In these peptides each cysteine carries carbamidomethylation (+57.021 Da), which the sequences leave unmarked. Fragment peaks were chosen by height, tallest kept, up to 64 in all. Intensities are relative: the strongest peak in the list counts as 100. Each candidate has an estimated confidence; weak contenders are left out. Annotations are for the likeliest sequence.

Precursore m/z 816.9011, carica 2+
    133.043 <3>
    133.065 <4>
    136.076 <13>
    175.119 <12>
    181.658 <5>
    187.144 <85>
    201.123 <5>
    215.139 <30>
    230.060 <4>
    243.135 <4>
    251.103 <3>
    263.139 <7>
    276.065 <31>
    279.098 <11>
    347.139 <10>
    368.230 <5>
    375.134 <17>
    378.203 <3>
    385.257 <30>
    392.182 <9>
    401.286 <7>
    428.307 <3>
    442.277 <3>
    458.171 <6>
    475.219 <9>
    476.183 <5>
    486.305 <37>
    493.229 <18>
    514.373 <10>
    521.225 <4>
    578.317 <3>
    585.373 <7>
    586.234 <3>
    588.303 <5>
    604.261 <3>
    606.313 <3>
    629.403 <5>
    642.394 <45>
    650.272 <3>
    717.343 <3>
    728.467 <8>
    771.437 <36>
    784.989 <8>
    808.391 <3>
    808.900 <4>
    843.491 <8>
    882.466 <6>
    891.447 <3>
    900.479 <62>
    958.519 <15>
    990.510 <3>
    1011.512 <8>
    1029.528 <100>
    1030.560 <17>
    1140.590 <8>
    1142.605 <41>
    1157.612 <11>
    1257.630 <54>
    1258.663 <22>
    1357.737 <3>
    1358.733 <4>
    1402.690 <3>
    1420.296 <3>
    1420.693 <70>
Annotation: b2 (276.07), y11 (1258.66), b3 (375.13), y8 (958.52), y1 (175.12), y10 (1157.61), a3 (347.14), y4 (514.37), y10-NH3 (1140.59), y7 (843.49), y6 (728.47), y3 (401.29), b4-H2O (458.17), b4 (476.18), y5 (629.40), p-NH3++ isotope (808.90), y12 isotope (1358.73), p-NH3++ (808.39), a1 (133.04), y12 (1357.74), b5-H2O (586.23)
Possible peptides: {"CDVTQADDVDILIR": 0.99}
Modified residues: only the fixed ones | Formula: C67H113N19O26S | Calculated mass: 1631.7825 Da | Explained intensity: 20% | Cleavages seen: 10 of 13 | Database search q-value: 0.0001 | Organism: Mycobacterium tuberculosis | Stretches of unproven order: C1-D2, Q5-A6

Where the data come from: Organism of origin: Mycobacterium tuberculosis H37Rv. Protein digestion was performed with trypsin. Acquisition instrument: Orbitrap Eclipse.